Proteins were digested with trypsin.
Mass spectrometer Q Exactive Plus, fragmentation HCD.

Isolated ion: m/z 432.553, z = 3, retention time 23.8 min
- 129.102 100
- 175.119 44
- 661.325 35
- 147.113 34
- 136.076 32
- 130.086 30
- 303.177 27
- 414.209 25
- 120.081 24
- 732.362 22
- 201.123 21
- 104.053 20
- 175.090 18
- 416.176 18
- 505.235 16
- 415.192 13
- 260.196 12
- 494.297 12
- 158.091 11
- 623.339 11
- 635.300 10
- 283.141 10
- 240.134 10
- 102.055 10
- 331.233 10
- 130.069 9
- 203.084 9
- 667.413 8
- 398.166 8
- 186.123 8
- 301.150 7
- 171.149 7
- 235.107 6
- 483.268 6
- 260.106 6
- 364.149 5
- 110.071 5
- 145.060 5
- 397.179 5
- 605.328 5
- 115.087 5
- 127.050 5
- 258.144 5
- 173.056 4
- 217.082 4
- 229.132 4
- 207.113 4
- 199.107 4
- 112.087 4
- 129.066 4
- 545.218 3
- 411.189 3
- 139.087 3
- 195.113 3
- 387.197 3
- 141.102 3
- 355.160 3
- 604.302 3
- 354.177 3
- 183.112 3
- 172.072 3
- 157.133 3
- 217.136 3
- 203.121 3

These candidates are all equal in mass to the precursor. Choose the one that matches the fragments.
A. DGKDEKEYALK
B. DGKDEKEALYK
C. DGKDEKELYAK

Answer: A

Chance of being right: 99%
Annotated peaks: imm. E at 102.055, y1-18 at 129.102, y1-17 at 130.086, imm. Y at 136.076, a2 at 145.060, y1 at 147.113, b2 at 173.056, y2 at 260.196, b3-18 at 283.141, b3 at 301.150, y3 at 331.233, internal EYA at 364.149, b4-18 at 398.166, b4 at 416.176, y4 at 494.297, b5 at 545.218, y5-18 at 605.328, y5 at 623.339